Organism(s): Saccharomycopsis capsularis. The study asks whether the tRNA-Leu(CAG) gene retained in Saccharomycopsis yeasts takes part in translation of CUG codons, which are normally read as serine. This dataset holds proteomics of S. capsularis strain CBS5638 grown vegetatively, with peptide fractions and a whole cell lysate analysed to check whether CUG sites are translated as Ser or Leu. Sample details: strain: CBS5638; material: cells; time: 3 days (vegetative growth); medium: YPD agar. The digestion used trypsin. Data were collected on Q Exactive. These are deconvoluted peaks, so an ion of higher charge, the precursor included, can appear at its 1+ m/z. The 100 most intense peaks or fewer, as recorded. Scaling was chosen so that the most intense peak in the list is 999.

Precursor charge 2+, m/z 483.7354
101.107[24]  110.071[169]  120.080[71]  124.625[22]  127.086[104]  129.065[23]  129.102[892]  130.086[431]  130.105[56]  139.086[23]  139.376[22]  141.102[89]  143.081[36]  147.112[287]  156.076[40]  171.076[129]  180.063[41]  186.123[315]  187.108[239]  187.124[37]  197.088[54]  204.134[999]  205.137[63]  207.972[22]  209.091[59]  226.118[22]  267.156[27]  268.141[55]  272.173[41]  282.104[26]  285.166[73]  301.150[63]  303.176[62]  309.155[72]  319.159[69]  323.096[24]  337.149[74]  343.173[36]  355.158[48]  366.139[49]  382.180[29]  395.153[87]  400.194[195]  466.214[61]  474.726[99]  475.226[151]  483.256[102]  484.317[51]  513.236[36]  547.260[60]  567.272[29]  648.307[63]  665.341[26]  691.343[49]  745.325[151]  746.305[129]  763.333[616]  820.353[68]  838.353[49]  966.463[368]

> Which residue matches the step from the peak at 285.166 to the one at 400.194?
Spacing 115.028 -> aspartate (D), residue mass 115.027.

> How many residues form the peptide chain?
Peptide length = 8 residues.

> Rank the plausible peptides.
QRDFTDGK
Estimated confidence: 0.99

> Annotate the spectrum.
101.107: imm(K), 120.080: imm(F), 129.102: y1-H2O+, 130.086: y1-NH3+, 130.105: y1-H2O+ isotope, 147.112: y1+, 186.123: y2-H2O+, 187.108: y2-NH3+, 187.124: y2-H2O+ isotope, 204.134: y2+, 205.137: y2+ isotope, 267.156: b2-H2O+, 268.141: b2-NH3+, 285.166: b2+, 301.150: y3-H2O+, 319.159: y3+, 382.180: b3-H2O+, 400.194: b3+, 474.726: prec-H2O++, 475.226: prec-NH3++, 547.260: b4+, 567.272: y5+, 648.307: b5+, 745.325: b6-H2O+, 746.305: b6-NH3+, 763.333: b6+, 820.353: b7+, 966.463: prec+